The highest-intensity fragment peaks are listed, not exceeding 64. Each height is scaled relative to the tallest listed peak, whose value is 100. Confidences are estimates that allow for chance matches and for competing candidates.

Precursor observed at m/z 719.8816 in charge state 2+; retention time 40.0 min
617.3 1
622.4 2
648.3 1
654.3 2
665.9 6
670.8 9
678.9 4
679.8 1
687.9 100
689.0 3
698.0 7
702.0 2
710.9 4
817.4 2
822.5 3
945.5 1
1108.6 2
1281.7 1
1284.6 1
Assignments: 622.4 (b3), 822.5 (b5), 710.9 (precursor-H2O++)
Likeliest peptide: [TMT6plex]-TYQVTPM[Oxidation]TPR
Confidence: probable
Alternative assignments: nothing close
Modified residues: a TMT 6/10/11-plex tag on the N-terminus and oxidation on M7
Matched intensity: 6%
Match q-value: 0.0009
Source protein: Disks large-associated protein 5 (DLGAP5, Q15398)
Residues: 322-331
Taxon: Homo sapiens
Observed mass: 1437.749 Da
Order not shown by the fragments: T1-Q3, V4-T5, P6-R10

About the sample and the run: The sample was taken from Homo sapiens. Experimental condition: fraction: 17. Proteins were subjected to digestion with trypsin. Which instrument and fragmentation? Orbitrap Fusion Lumos and CID. Expect fragment mass errors of up to 0.5 m/z.